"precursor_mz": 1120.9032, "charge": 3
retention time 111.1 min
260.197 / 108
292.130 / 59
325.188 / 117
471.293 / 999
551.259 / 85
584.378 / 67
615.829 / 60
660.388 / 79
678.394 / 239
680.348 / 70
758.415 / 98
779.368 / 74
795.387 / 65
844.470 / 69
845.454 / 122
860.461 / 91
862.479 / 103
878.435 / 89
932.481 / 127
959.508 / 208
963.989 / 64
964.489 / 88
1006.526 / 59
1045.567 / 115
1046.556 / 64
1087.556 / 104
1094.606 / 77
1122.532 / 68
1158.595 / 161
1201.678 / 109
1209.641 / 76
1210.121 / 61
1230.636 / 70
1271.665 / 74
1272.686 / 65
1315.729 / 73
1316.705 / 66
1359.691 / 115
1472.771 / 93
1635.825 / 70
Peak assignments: 260.197 (y(2)) | 471.293 (y(4)) | 584.378 (y(5)) | 845.454 (y(7)) | 959.508 (y(8)) | 1087.556 (y(9)) | 1158.595 (y(10)) | 678.394 (b(7)) | 862.479 (b(9)) | 615.829 (b(13)²⁺) | 1359.691 (b(14)) | 680.348 (b(14)²⁺) | 1472.771 (b(15)) | 1635.825 (b(16)) | 963.989 (b(18)²⁺) | 660.388 (b(7)-H2O) | 844.470 (b(9)-H2O) | 292.130 (internal YQ) | 325.188 (internal NLP) | 964.489 (b(18)²⁺ iso1)
Peptide candidates:
1. HLGLGSLPSPAEAELYQYYLAQNM[Oxidation]NLPNLK - 0.99
Modified residues: oxidation on M24; Molecular formula: C152H234N38O46S; Precursor mass error: +0.5 ppm; Cleavages seen: 14 of 29; Protein match: Zinc finger homeobox protein 3 (ZFHX3, Q15911)

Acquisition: Sample origin: Homo sapiens. Recorded for this sample: strain: COLO320. Proteins were proteolysed with trypsin. Precursor fragmentation: HCD.